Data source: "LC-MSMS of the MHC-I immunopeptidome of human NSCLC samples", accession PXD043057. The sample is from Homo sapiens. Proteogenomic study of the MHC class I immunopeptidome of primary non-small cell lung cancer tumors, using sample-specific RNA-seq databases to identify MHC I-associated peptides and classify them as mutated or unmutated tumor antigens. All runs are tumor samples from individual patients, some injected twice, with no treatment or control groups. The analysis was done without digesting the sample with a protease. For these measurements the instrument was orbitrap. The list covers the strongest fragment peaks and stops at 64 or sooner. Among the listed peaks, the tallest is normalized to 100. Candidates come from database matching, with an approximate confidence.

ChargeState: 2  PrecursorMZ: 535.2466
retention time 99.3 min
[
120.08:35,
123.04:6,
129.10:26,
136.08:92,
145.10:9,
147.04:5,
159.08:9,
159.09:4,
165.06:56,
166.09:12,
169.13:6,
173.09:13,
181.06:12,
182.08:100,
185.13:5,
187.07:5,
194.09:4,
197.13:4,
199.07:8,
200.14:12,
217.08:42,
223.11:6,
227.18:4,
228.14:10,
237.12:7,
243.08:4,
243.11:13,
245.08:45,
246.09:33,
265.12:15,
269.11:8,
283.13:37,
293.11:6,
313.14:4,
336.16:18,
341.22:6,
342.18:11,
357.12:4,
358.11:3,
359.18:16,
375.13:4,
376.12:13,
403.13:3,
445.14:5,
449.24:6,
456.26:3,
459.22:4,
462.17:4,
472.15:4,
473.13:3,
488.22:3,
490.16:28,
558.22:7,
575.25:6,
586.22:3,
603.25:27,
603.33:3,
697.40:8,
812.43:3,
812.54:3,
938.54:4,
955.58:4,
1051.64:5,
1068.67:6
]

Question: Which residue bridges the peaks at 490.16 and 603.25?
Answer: The gap comes to 113.09. The residue that fits is leucine or isoleucine (L/I), residue mass 113.08.

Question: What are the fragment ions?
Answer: 182.08 y_1, 283.13 y_2, 245.08 b_2, 376.12 b_3, 490.16 b_4, 603.25 b_5, 265.12 y_2-H2O, 336.16 y_3-H2O, 449.24 y_4-H2O, 358.11 b_3-H2O, 472.15 b_4-H2O, 473.13 b_4-NH3, 586.22 b_5-NH3, 217.08 a_2, 462.17 a_4, 575.25 a_5, 145.10 AT-CO internal, 173.09 AT internal, 185.13 LA internal, 200.14 NI-CO internal, 227.18 IL internal, 228.14 NI internal, 246.09 MN internal, 341.22 NIL internal, 357.12 EMN-H2O internal, 359.18 MNI internal, 375.13 EMN internal, 488.22 EMNI internal, 136.08 Y immonium

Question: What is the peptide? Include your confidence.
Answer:
  DEMNILATY (0.99)

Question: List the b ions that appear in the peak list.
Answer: b2, b3, b4 and b5.

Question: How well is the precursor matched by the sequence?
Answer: The computed m/z is 535.2472; the error is therefore -1.0 ppm.